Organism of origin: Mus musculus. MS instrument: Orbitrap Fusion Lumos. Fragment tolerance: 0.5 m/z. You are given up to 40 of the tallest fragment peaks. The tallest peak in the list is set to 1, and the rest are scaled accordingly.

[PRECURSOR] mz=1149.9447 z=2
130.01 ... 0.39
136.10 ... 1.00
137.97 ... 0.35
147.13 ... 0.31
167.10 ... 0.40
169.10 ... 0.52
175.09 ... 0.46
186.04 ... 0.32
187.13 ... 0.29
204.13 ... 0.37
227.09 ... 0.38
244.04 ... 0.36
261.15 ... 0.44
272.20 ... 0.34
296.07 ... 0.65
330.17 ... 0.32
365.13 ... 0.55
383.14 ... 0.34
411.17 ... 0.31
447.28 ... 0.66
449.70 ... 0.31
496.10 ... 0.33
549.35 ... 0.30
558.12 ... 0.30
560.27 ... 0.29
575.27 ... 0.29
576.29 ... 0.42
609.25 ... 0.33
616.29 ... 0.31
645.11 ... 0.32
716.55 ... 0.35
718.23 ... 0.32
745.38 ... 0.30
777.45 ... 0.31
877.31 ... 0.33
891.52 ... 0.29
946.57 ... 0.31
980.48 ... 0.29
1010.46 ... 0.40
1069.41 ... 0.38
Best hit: none found
Neutral mass: 2297.875 Da